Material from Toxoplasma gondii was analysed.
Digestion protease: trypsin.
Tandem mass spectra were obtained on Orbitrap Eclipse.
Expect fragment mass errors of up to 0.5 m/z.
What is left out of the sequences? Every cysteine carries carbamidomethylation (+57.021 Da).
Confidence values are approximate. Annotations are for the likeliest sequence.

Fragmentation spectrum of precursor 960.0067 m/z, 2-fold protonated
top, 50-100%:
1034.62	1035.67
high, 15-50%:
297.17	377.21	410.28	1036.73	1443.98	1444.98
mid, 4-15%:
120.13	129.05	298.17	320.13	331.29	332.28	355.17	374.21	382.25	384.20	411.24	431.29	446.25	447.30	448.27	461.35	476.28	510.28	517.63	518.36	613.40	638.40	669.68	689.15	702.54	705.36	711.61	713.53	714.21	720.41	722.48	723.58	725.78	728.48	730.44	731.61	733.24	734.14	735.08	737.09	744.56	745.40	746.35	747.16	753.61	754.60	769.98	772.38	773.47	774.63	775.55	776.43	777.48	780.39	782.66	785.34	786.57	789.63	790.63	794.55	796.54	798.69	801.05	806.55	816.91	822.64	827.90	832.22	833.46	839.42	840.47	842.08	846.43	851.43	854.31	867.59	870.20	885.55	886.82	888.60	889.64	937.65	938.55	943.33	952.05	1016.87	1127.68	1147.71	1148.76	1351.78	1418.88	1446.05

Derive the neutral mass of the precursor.
1917.999 Da; that is (m/z − 1.00728) times 2.

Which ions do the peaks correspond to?
- 120.13: imm(F)
- 320.13: b3
- 377.21: b4
- 448.27: a5
- 476.28: b5
- 638.40: y11(2+)
- 711.61: y6
- 722.48: y13(2+)
- 772.38: b8
- 840.47: y7
- 867.59: b9-H2O
- 885.55: b9
- 937.65: y8
- 938.55: y8+i
- 1034.62: y9
- 1035.67: y9+i
- 1147.71: y10
- 1443.98: y13
- 1444.98: y13+i

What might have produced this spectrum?
DGFGVPAQIPPEVSQHIK
Confidence: near certain

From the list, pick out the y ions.
y6, y7, y8, y9, y10, y11 and y13.

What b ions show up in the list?
b3, b4, b5, b8 and b9.

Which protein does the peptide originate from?
Transmembrane protein (TGME49_229920, A0A125YS26), residues 143 to 160.

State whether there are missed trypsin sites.
Zero.